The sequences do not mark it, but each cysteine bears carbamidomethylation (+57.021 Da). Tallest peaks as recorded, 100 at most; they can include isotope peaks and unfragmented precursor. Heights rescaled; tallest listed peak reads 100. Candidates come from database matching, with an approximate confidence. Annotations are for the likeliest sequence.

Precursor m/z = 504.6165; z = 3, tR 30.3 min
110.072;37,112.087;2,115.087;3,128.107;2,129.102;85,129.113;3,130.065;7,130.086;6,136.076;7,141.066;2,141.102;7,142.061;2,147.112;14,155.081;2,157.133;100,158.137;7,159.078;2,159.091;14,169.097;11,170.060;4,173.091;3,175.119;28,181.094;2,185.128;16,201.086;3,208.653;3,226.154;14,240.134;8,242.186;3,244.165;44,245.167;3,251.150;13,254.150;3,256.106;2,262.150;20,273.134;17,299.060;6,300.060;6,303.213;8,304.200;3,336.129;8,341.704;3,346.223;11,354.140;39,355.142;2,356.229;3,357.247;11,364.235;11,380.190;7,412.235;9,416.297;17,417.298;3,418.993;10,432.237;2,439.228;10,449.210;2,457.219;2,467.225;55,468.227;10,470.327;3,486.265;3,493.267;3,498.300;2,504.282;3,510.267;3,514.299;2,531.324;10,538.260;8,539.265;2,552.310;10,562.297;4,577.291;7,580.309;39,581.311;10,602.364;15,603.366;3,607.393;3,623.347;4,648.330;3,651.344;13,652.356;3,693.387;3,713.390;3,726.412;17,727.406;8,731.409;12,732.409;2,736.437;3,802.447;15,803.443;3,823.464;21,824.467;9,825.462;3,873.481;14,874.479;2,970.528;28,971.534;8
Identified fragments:
y1	175.119
y2	303.213
y3	416.297
y3^2	208.653
y4	531.324
y5	602.364
y6	731.409
y7	802.447
y8	873.481
y9	970.528
b2	242.186
b3	356.229
y4-NH3	514.299
y6-H2O	713.390
immonium R-NH3	112.087
immonium R	129.113
immonium W	159.091
y3 iso1	417.298
y5 iso1	603.366
y6 iso1	732.409
y7 iso1	803.443
y8 iso1	874.479
y9 iso1	971.534
Proposed peptide: LKNWPAAEADLKR 99%
Mods: none; Calculated monoisotopic mass: 1510.8256 Da; Precursor mass error: +1.4 ppm; Matched intensity: 19%; Measured neutral mass: 1510.828 Da; Stretches of unproven order: L1-K2

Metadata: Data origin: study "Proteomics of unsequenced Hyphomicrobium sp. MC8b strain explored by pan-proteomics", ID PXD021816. Sample source (organism): Hyphomicrobium sp. MC8b. The sample: strain: MC8b; material: cells; medium: mineral minimal medium; time: exponential phase; genome: PRJEB40967. For digestion, trypsin was used. Spectrometer: Q Exactive HF.